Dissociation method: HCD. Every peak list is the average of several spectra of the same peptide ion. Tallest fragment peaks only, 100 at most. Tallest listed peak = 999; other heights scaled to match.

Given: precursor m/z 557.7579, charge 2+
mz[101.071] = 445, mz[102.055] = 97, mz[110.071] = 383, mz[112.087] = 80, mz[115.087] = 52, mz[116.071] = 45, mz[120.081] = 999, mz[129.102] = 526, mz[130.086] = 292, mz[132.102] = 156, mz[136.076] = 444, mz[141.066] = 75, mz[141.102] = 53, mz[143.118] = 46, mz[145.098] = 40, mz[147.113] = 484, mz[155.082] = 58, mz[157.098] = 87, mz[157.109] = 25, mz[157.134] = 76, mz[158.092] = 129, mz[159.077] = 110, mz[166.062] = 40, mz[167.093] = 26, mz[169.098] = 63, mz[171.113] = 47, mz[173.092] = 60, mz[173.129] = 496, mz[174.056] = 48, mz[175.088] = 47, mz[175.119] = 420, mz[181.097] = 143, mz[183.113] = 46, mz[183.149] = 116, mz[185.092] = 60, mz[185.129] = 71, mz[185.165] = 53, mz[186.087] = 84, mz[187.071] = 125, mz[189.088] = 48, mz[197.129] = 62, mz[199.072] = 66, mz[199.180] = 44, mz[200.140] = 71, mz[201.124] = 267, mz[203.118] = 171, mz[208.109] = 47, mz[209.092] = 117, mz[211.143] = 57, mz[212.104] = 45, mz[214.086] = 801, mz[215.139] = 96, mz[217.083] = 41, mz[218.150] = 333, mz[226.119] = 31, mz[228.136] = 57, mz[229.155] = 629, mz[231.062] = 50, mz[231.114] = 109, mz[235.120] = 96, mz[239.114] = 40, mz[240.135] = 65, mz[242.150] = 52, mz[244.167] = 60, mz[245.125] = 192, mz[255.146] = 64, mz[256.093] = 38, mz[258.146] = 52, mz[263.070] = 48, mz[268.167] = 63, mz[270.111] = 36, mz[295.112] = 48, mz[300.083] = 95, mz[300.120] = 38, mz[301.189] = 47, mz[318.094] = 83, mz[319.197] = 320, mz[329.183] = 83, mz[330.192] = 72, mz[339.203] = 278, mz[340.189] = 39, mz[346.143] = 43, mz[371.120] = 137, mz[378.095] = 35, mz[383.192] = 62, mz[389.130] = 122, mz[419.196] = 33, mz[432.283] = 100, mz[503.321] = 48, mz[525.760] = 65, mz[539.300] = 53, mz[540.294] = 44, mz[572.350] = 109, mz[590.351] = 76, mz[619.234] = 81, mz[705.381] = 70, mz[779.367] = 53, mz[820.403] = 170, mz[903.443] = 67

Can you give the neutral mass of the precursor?
With 1.00728 as the proton mass, (m/z − 1.00728) × 2 = 1113.501 Da.

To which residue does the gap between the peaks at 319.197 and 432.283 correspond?
The spacing of 113.086 matches leucine or isoleucine (L/I), whose residue mass is 113.084.

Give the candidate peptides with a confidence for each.
FM[Oxidation]DDSAITAK
Assignment confidence: confident, 99%

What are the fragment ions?
imm(F) = 120.08, y1-H2O = 129.10, y1-NH3 = 130.09, y1 = 147.11, y2-H2O = 200.14, y2-NH3 = 201.12, y2 = 218.15, b2-CH4SO = 231.11, b2 = 295.11, int DDS-H2O = 300.08, y3-H2O = 301.19, int DDS = 318.09, y3 = 319.20, b3-CH4SO = 346.14, int M[Oxidation]DD = 378.10, int DDSA = 389.13, y4 = 432.28, y5 = 503.32, prec-CH4SO++ = 525.76, y6 = 590.35, b6-CH4SO = 619.23, y7 = 705.38, y8 = 820.40, y9-CH4SO = 903.44

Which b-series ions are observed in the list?
b2.

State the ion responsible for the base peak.
The ion imm(F) gives the peak at m/z 120.081; it corresponds to the immonium ion of phenylalanine.

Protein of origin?
Osmotically-inducible protein Y (osmY, P0AFH8), residues 53 to 62.